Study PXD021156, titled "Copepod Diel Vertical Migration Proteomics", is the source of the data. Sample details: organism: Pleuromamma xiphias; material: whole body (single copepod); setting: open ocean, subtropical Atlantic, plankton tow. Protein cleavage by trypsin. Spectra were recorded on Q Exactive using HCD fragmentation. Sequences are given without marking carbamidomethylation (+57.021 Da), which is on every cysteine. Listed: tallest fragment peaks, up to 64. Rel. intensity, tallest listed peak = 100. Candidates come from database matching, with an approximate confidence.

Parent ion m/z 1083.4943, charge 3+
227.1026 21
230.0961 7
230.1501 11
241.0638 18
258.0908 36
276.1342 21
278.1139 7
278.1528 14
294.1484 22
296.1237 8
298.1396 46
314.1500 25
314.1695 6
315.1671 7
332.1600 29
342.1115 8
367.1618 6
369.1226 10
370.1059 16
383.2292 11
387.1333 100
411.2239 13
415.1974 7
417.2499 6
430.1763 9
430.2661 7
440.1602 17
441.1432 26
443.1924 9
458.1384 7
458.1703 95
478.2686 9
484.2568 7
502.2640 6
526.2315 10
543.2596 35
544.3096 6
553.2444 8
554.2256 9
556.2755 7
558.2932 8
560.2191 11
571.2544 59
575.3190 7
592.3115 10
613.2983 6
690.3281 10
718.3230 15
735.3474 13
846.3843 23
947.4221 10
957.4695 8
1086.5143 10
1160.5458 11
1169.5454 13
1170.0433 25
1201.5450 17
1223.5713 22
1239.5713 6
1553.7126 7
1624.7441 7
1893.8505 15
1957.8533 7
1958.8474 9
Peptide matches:
  CPEALFQPSFLGM[+15.9949]EACGIHETTYNSIMK with an M+1 precursor	75%
  CPEALFQPSFLGMESCGIHETTYNSIMK with an M+1 precursor	15%
The fragments do not clearly separate these candidates.
Peak annotations (first sequence):
- 227.1026: int PE
- 230.0961: a2
- 258.0908: b2
- 276.1342: int FQ
- 278.1139: int YN
- 278.1528: y2
- 298.1396: int PEA
- 314.1500: int PSF-H2O
- 314.1695: int EAL
- 315.1671: int NSI
- 332.1600: int PSF
- 369.1226: b3-H2O
- 387.1333: b3
- 411.2239: int PEAL
- 430.1763: a4
- 440.1602: b4-H2O
- 458.1703: b4
- 478.2686: y4
- 502.2640: int PSFLG
- 543.2596: a5
- 553.2444: b5-H2O
- 558.2932: int PEALF
- 571.2544: b5
- 592.3115: y5
- 690.3281: a6
- 718.3230: b6
- 846.3843: b7
- 957.4695: y8
- 1086.5143: y9
- 1169.5454: y21-CH4SO++
- 1170.0433: y21-CH4SO++ M+1
- 1201.5450: y21++
- 1223.5713: y10
- 1553.7126: y13
- 1624.7441: y14
- 1893.8505: y17-CH4SO
- 1957.8533: y17
- 1958.8474: y17 M+1